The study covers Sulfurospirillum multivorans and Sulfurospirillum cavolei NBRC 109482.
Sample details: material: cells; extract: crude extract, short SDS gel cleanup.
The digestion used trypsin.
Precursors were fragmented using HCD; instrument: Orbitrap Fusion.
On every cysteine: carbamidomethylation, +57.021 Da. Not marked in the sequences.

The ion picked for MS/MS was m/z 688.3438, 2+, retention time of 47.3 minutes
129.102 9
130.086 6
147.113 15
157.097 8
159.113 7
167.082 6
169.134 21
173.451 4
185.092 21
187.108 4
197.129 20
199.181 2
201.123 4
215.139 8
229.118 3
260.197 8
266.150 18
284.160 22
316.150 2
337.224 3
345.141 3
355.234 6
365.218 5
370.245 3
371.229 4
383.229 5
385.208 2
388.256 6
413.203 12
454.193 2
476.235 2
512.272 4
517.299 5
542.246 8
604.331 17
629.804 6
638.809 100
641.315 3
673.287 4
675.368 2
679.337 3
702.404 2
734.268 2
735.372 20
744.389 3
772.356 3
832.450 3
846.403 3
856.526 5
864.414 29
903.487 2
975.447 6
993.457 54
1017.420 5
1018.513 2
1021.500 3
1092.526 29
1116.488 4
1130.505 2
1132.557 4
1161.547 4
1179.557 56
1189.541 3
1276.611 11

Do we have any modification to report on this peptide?
No reportable modification.

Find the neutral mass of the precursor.
1374.673 Da [(m/z − 1.00728) × 2].

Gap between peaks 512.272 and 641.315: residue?
A gap of 129.043 fits glutamate (E), residue mass 129.043.

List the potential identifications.
1) VPSVEEMSEQIK (confidence 99%)

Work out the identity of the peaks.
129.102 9 y1-H2O
130.086 6 y1-NH3
147.113 15 y1
157.097 8 PS-CO internal
159.113 7 SV-CO internal
167.082 6 PS-H2O internal
169.134 21 a2
173.451 4 none
185.092 21 PS internal
187.108 4 SV internal
197.129 20 b2
199.181 2 none
201.123 4 VE-CO internal
215.139 8 none
229.118 3 VE internal
260.197 8 y2
266.150 18 b3-H2O
284.160 22 b3
316.150 2 SVE internal
337.224 3 none
345.141 3 SEQ internal
355.234 6 a4
365.218 5 b4-H2O
370.245 3 y3-H2O
371.229 4 y3-NH3
383.229 5 b4
385.208 2 none
388.256 6 y3
413.203 12 PSVE internal
454.193 2 none
476.235 2 none
512.272 4 b5
517.299 5 y4
542.246 8 PSVEE internal
604.331 17 y5
629.804 6 y11-H2O²⁺
638.809 100 y11²⁺
641.315 3 b6
673.287 4 PSVEEM internal
675.368 2 none
679.337 3 precursor-H2O²⁺
702.404 2 none
734.268 2 none
735.372 20 y6
744.389 3 none
772.356 3 b7
832.450 3 none
846.403 3 y7-H2O
856.526 5 none
864.414 29 y7
903.487 2 none
975.447 6 y8-H2O
993.457 54 y8
1017.420 5 none
1018.513 2 none
1021.500 3 none
1092.526 29 y9
1116.488 4 b10
1130.505 2 none
1132.557 4 none
1161.547 4 y10-H2O
1179.557 56 y10
1189.541 3 none
1276.611 11 y11

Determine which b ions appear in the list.
b2, b3, b4, b5, b6, b7 and b10.